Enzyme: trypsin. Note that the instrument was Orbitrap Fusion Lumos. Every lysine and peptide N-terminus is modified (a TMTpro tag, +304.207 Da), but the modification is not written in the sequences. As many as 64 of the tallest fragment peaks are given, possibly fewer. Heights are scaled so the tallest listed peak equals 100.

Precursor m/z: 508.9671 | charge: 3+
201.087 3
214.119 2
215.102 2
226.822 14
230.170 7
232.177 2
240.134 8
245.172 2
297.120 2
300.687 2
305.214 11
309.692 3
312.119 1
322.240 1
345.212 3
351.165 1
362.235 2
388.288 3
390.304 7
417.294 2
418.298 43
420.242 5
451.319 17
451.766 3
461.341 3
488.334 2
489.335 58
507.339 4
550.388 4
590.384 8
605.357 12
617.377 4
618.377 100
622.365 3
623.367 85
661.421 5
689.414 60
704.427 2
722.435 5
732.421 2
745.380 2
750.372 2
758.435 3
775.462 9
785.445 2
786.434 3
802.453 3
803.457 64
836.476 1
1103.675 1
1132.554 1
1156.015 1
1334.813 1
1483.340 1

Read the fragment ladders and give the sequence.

Neutral precursor mass: 1523.879 Da, from m/z 508.9671 at charge 3+.

Here is the y series, read from the C-terminus and starting from water plus a proton (19.018):
y1 451.319: +432.301 = K(+304.21)
y3 623.367: +172.048 = perhaps D + G (order unknown)
y4 722.435: +99.068 = V
y5 836.476: +114.041 = N
Delta mass, final y ion to intact peptide (MH+): 688.41 = a stretch that the mass alone does not identify

Reading the b ions from the N-terminus, with a proton (1.007) as the start:
b1 418.298: +417.291 = L/I with the terminal +304.21
b2 489.335: +71.037 = A
b3 618.377: +129.042 = E
b4 689.414: +71.037 = A
b5 803.457: +114.043 = N

Reading, N- to C-terminus: LAEANV[172.048 Da]K (unresolved stretches are given as masses). Each L may be isoleucine.

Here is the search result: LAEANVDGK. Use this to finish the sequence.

DG weighs 172.048, for the gap of 172.048.
Calculated mass 1523.880 Da; observed 1523.879 Da.

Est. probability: 0.99
Ions assigned:
451.32 y1
623.37 y3
722.44 y4
836.48 y5
418.30 b1
489.34 b2
618.38 b3
689.41 b4
803.46 b5
605.36 y3-18
704.43 y4-18
785.45 b5-18
786.43 b5-17
390.30 a1
461.34 a2
590.38 a3
661.42 a4
775.46 a5
201.09 int. AE
214.12 int. NV
215.10 int. VD
305.21 intact tag